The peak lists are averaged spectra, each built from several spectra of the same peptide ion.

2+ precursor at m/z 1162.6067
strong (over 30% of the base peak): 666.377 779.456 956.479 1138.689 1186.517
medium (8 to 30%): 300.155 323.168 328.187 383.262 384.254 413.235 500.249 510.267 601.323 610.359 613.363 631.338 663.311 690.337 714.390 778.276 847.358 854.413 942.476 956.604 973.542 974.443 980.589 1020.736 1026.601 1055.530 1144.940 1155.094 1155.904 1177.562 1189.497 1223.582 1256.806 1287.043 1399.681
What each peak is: y4 = 510.267 | y8 = 974.443 | y10 +PD = 1186.517 | y17^2 = 956.479 | b3 +LEG = 300.155 | b4 +L = 413.235 | b7 +PGV = 666.377 | b8 +L = 779.456 | b11 +FVL = 1138.689 | internal PGVLFV = 613.363
Best hit: LEGLPGVLFVLPDSYVDAEYK
Estimated confidence: 90%
Runners-up: none
PTMs: none; Monoisotopic mass: 2323.1988 Da; Backbone bonds with an ion: 7 of 20; Stretches of unproven order: L1-G3, P5-V7, F9-L11, P12-D13, S14-D17, A18-K21

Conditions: Material from Zea mays was analysed. Fragmentation | CID.